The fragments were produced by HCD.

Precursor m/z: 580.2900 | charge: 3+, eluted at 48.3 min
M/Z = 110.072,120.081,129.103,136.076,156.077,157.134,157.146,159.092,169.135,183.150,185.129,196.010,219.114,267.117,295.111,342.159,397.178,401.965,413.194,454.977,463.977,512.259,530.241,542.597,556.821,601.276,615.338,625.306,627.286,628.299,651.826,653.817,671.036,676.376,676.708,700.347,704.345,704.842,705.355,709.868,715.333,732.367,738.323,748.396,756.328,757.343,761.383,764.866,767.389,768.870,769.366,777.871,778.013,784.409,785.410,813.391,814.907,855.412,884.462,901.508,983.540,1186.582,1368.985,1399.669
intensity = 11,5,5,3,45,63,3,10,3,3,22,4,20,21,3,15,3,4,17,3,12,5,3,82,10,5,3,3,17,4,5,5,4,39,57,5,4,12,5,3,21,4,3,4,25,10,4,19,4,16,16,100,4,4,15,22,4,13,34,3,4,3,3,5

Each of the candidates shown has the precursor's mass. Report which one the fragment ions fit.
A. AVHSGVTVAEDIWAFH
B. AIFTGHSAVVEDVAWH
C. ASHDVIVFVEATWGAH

The answer is B.

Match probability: 99%
Explained peaks: 156.077: y1 | 342.159: y2 | 413.194: y3 | 512.259: y4 | 627.286: y5 | 756.328: y6 | 855.412: y7 | 625.306: y11++ | 653.817: y12++ | 704.345: y13++ | 777.871: y14++ | 185.129: b2 | 884.462: b9 | 983.540: b10 | 738.323: y6-H2O | 768.870: y14-H2O++ | 767.389: b8-H2O | 157.134: a2 | 110.072: imm. H | 120.081: imm. F | 159.092: imm. W | 769.366: y14-H2O++ M+1